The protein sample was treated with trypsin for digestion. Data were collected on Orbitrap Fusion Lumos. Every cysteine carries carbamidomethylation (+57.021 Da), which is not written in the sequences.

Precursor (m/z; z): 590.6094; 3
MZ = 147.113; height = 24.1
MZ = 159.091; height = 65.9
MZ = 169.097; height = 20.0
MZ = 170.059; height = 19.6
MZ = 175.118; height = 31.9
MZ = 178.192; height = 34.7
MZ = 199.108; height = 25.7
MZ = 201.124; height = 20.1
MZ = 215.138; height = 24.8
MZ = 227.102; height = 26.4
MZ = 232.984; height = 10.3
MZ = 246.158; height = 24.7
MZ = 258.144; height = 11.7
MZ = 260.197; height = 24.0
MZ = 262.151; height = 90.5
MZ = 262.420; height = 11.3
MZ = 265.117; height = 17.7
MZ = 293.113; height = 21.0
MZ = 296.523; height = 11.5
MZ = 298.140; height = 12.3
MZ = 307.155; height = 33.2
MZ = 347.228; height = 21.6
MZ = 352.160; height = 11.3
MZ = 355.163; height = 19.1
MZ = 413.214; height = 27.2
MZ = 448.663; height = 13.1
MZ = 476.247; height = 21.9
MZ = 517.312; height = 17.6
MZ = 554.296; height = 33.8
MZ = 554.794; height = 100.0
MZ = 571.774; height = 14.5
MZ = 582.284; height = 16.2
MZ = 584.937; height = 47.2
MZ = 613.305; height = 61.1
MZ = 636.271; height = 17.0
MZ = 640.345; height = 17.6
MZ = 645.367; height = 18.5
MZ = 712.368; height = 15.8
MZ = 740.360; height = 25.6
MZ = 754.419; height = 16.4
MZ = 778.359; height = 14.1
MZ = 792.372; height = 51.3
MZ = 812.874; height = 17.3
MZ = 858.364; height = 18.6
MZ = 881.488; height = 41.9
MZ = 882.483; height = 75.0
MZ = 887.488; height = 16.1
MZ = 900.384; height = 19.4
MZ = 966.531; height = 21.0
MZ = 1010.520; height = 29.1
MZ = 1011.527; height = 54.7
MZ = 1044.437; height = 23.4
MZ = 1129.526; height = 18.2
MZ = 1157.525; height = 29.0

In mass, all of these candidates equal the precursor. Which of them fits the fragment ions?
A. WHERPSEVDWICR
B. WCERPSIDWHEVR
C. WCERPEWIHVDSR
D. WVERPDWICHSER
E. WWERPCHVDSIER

Selected: C, WCERPEWIHVDSR. Series b and y, matched ions: 2 for A, 4 for B, 10 for C, 2 for D and 2 for E.

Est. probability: 99%
Assignments:
* 159.09 = imm W
* 175.12 = y1
* 262.15 = y2
* 307.16 = y5²⁺
* 352.16 = int. HVD
* 476.25 = y4
* 584.94 = prec-NH3³⁺
* 613.31 = y5
* 712.37 = y11²⁺
* 792.37 = y12²⁺
* 858.36 = b6
* 1044.44 = b7
* 1129.53 = a8
* 1157.53 = b8